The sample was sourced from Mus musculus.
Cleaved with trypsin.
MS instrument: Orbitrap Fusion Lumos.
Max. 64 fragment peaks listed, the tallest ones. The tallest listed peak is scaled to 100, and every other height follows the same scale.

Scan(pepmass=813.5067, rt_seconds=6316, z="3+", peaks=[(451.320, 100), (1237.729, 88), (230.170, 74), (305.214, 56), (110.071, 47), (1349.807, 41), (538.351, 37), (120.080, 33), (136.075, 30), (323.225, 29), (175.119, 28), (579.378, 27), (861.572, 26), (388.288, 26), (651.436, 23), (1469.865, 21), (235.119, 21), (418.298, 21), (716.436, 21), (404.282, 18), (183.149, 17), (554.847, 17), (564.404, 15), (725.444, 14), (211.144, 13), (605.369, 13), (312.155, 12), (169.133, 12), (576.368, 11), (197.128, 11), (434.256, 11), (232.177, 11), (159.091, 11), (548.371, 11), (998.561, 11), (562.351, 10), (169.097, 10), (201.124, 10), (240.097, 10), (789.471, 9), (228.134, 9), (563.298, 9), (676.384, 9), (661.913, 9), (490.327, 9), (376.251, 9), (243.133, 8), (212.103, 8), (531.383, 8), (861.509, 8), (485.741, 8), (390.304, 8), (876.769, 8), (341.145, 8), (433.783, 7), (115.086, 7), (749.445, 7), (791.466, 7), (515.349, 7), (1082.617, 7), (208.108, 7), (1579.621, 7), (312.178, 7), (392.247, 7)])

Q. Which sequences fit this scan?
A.
1. [+304.2071]-K[+304.2071]ELEEIVQPIISK[+304.2071] [98%]

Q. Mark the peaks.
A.
m/z 451.320: y1
m/z 538.351: y2
m/z 651.436: y3
m/z 861.572: y5
m/z 433.783: b2++
m/z 490.327: b3++
m/z 554.847: b4++
m/z 1237.729: b5
m/z 725.444: b7++
m/z 789.471: b8++
m/z 716.436: b7-H2O++
m/z 305.214: tag ion

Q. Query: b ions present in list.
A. b2, b3, b4, b5, b7 and b8.

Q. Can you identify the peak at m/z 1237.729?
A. It is b5 at m/z 1237.729: the first 5 residues (KELEE), charge 1+.

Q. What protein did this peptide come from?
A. Endoplasmic reticulum chaperone BiP (Hspa5, P20029), residues 622 to 634.

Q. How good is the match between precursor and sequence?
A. Expected m/z 813.5065; deviation +0.2 ppm.